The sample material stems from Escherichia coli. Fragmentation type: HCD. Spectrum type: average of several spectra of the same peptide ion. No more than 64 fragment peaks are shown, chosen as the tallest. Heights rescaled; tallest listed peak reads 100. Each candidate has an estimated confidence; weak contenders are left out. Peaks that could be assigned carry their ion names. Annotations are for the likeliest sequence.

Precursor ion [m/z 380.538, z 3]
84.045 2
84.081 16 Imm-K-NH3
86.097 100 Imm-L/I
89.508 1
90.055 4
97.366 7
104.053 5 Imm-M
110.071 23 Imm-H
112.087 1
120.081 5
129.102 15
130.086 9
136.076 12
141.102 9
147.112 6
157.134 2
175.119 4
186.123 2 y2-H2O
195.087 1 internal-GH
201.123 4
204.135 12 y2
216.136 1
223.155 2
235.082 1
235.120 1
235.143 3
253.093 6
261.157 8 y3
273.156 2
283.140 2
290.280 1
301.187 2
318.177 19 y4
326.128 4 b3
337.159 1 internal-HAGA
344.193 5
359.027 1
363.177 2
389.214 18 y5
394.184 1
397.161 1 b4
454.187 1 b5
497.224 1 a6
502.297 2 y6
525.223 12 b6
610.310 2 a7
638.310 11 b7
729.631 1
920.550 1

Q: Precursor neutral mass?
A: Using (m/z − 1.00728) × 3, the mass is 1138.592 Da.

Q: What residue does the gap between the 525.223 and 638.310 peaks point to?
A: A difference of 113.087 is observed; it matches leucine or isoleucine (L/I), residue mass 113.084.

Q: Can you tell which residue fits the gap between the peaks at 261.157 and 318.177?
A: It works out to 57.020, which fits glycine (G) (residue mass 57.021).

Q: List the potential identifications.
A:
1. MGHAGAIIAGGKG (very strong)

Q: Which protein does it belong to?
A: Succinate--CoA ligase [ADP-forming] subunit alpha (sucD, P0AGE9), residues 245 to 257.